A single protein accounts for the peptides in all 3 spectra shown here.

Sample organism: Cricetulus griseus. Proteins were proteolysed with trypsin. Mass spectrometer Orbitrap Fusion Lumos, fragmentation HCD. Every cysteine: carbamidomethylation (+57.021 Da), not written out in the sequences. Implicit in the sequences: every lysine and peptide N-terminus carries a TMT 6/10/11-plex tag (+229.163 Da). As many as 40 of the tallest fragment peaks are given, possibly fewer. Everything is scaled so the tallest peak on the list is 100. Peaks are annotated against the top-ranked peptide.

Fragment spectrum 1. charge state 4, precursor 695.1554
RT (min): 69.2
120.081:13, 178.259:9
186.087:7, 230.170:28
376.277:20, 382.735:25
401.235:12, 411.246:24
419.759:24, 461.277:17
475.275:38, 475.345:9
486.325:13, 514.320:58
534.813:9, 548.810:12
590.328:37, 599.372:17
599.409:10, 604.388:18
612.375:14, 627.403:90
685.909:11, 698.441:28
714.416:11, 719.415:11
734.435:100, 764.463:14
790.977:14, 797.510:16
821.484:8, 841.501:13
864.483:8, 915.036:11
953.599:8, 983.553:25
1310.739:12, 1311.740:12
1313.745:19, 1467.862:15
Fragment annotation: [(376.28, "y1 +K"), (475.35, "y2 +V"), (604.39, "y3 +E"), (719.42, "y4 +D"), (612.38, "y6^2+ +FK"), (685.91, "y7^2+ +F"), (1467.86, "y8 +P"), (734.44, "y8^2+"), (790.98, "y9^2+ +L"), (841.50, "y10^2+ +T"), (915.04, "y11^2+ +F"), (401.24, "b2 +NG"), (514.32, "b3 +L"), (627.40, "b4 +L"), (764.46, "b5 +H"), (382.74, "b5^2+"), (821.48, "b6 +G"), (411.25, "b6^2+"), (475.28, "b7^2+ +Q"), (548.81, "b8^2+ +F"), (1310.74, "b10 +TL"), (590.33, "b9-18^2+"), (486.33, "a3"), (599.41, "a4"), (186.09, "int GQ"), (864.48, "int PFFKD"), (120.08, "immonium F"), (230.17, "cleaved tag"), (1311.74, "b10 13C")]
Proposed sequence: NGLLHGQFTLPFFKDEVK (prob. 0.99)

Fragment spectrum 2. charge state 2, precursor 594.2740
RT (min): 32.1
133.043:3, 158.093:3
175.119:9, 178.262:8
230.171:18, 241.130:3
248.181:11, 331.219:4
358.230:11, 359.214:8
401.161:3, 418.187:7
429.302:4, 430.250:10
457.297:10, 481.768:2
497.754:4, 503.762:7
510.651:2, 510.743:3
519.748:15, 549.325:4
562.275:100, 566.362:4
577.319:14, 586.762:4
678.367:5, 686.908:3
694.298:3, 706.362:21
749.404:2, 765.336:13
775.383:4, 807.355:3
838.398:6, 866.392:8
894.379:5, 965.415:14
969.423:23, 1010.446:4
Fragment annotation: [(175.12, "y1 +R"), (359.21, "b1 +E"), (430.25, "b2 +A"), (577.32, "b3 +F"), (706.36, "b4 +E"), (866.39, "b5 +C"), (158.09, "y1-17"), (418.19, "y3-64"), (694.30, "y5-64"), (765.34, "y6-64"), (331.22, "a1"), (549.33, "a3"), (678.37, "a4"), (838.40, "a5"), (562.28, "precursor-64^2+"), (133.04, "immonium C(cam)"), (230.17, "cleaved tag")]
Proposed sequence: EAFECM(ox)R (prob. 0.99)

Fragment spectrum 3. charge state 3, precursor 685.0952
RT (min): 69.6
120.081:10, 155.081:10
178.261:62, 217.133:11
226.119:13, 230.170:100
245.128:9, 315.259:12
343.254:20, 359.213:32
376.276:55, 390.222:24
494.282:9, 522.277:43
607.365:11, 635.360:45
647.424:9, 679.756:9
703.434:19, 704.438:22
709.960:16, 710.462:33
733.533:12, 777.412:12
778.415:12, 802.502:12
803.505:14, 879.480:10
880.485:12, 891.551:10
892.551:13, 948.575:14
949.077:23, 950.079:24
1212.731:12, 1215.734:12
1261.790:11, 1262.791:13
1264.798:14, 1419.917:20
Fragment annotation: [(376.28, "y1 +K"), (733.53, "y2 +K"), (709.96, "y8^2+"), (359.21, "b1 +E"), (522.28, "b2 +Y"), (635.36, "b3 +L"), (879.48, "b5 +PF"), (494.28, "a2"), (607.37, "a3"), (120.08, "immonium F"), (230.17, "cleaved tag")]
Proposed sequence: EYLPFLNTLKK (prob. 0.99)

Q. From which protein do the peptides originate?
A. Elongator complex protein 1 (Elp1, G3H9F5).

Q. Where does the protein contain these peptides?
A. NGLLHGQFTLPFFKDEVK (271-288), EAFECMR (740-746), EYLPFLNTLKK (916-926).

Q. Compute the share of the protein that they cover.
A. Residues covered: 36; residues in the protein: 1331; coverage: 3%.